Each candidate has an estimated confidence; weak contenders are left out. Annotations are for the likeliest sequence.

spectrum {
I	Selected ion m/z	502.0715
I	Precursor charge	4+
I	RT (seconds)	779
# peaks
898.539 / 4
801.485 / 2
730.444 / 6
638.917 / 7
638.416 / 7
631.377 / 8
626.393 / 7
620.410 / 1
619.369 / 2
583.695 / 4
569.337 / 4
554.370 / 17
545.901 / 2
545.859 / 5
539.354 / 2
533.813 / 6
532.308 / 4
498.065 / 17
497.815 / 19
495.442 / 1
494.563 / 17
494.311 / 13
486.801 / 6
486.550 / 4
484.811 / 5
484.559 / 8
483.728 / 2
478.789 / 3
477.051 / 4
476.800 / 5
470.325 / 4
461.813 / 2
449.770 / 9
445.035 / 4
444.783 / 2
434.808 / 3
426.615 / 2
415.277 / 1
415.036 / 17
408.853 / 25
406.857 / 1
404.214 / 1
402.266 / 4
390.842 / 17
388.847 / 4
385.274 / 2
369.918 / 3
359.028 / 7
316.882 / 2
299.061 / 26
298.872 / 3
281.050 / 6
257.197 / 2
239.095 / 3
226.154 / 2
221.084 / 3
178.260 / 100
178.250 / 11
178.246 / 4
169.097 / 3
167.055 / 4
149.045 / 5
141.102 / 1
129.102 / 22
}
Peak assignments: 129.102 is b2^2+; 497.815 is parent-NH3^4+; 498.065 is parent-NH3^4+ M+1; 554.370 is b11^2+; 449.770 is y8^2+; 631.377 is y5; 638.917 is b13^2+ M+1; 638.416 is b13^2+; 626.393 is y18^3+; 533.813 is y10^2+; 730.444 is y6; 545.859 is b11-NH3^2+; 470.325 is b9^2+; 569.337 is y11^2+; 402.266 is b12^3+; 532.308 is y4; 583.695 is y17^3+; 898.539 is y8; 369.918 is b11^3+; 434.808 is b8^2+; 801.485 is y7; 385.274 is b7^2+; 461.813 is b9-NH3^2+; 257.197 is b2; 404.214 is y3
Matches:
- KKAKGKKVAPAPAVVKKQE (prob. 0.99)
PTMs: none; Calculated monoisotopic mass: 2004.2572 Da; Error: -0.1 ppm; Cleavages seen: 11 of 18; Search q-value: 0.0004; Source protein: Large ribosomal subunit protein eL8 (RPL7A, P62424); Protein positions: 5-23; Observed mass: 2004.257 Da

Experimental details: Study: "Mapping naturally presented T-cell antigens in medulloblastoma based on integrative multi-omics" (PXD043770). Sample organism: Homo sapiens. The sample: material: brain tumor tissue; clinical group: medulloblastoma; extract: HLA class II immunoprecipitation (Tü39 and L243). Enzyme: none (no digestion step). Instrument: Orbitrap Fusion Lumos (fragmentation by HCD).